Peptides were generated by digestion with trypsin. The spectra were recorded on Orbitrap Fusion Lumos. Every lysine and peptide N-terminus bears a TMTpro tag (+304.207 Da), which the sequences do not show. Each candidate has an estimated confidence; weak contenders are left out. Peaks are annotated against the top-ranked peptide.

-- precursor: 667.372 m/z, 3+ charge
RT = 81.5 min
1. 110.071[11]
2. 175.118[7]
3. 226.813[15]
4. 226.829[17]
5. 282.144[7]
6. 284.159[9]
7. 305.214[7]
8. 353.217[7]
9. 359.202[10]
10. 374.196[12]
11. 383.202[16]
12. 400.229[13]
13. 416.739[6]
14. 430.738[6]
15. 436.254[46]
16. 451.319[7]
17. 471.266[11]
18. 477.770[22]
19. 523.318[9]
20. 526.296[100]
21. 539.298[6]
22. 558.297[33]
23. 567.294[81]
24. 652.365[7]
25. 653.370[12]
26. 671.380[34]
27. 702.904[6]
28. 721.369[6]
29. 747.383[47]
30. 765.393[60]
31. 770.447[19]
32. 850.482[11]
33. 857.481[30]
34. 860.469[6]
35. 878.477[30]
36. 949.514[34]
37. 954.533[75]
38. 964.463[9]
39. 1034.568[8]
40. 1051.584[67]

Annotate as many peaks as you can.
y10^2 526.296
b2 567.294
y9 954.533
y10 1051.584
b4 765.393
b4-H2O 747.383
b1 436.254
b6 949.514
y6 671.380
y5 558.297
b5 878.477
y8 857.481
y9^2 477.770
y7 770.447
y3-NH3 383.202
y3 400.229
y6-H2O 653.370
y4 471.266
a5 850.482
internal PSV 284.159
y10-NH3 1034.568
internal PPS 282.144
y1 175.118
whole tag 305.214
b5-H2O 860.469
a2 539.298

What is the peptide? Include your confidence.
{"MMPTLAPPSVLSAPQR": 0.99}

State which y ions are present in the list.
y1, y3, y4, y5, y6, y7, y8, y9 and y10.

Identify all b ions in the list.
b1, b2, b4, b5 and b6.